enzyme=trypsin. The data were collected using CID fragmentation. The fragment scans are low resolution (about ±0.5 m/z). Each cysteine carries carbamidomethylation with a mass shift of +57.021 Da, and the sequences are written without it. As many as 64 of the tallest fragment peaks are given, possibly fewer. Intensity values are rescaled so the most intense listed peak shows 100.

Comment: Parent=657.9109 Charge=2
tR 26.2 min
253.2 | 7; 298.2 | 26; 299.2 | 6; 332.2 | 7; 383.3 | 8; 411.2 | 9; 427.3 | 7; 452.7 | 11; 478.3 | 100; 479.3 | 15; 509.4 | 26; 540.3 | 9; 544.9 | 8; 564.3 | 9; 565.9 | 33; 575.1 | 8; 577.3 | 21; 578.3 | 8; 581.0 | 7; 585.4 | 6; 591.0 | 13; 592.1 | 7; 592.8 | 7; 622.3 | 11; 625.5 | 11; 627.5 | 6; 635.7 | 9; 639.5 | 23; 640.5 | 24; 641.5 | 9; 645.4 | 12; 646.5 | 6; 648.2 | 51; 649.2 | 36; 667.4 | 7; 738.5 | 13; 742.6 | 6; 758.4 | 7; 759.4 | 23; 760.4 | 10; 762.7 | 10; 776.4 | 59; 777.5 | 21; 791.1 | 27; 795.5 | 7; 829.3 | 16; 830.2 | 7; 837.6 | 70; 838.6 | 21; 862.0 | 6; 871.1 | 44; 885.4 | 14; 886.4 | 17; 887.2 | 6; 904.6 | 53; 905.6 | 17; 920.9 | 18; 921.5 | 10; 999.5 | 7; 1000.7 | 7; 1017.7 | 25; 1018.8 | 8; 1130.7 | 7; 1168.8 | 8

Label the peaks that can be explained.
ion	m/z
y4	478.3
y5	577.3
y6	648.2
y7	776.4
y8	904.6
y8++	452.7
y9	1017.7
y9++	509.4
y10	1130.7
y10++	565.9
y11++	622.3
b3	298.2
b4	411.2
b6	667.4
b7	738.5
b8	837.6
b11	1168.8
y7-H2O	758.4
y7-NH3	759.4
y9-H2O	999.5
a4	383.3
a6	639.5
y4 M+1	479.3
y5 M+1	578.3
y7-NH3 M+1	760.4
y7 M+1	777.5
b8 M+1	838.6
y8 M+1	905.6
y9 M+1	1018.8

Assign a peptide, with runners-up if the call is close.
ALIIKQAVPYAK
ID confidence: very strong, 99%

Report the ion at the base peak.
Peak at m/z 478.3, assigned y4: the last 4 residues (PYAK), charge 1+.

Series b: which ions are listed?
b3, b4, b6, b7, b8 and b11.

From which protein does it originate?
Methylthioribose kinase (mtnK, O31663), residues 57 to 68.